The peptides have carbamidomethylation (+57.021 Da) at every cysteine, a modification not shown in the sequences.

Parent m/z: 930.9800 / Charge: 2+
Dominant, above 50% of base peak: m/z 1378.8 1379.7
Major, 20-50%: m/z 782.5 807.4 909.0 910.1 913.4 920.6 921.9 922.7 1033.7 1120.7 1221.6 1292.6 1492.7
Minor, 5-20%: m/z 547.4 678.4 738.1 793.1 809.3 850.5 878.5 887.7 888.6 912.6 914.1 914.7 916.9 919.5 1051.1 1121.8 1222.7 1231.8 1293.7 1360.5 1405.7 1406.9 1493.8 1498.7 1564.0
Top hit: VENLLATSLLEMDHNR[+6.0201] - 99%
Elemental formula: C72[13C]6H131N23O27S | Protein: Rho GTPase-activating protein 5 (Arhgap5, P97393) | Residues: 568-583 | Protein's organism: Mus musculus | Precursor neutral mass: 1859.945 Da | Order not fixed by the main ion series: V1-L4, D13-R16
Fragment assignments: prec-H2O++ = 921.9; y11+ = 1292.6; y6+ = 807.4; y10+ = 1221.6; y7+ = 920.6; y8+ = 1033.7; y9+ = 1120.7; y5+ = 678.4; y11+ M+1 = 1293.7; y10+ M+1 = 1222.7; y9+ M+1 = 1121.8; y4+ = 547.4; y12+ = 1405.7; y12+ M+1 = 1406.9

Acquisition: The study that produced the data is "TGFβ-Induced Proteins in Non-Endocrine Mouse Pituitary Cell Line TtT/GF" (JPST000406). The biological source of the sample is Mus musculus. Sample details: strain: TtT/GF; material: cultured cells; silac mix: vehicle (light) and TGFβ (heavy); fraction: fraction 4. Digest: trypsin. The data come from LTQ Orbitrap. Low-resolution MS/MS; allow 0.5 m/z on fragment masses.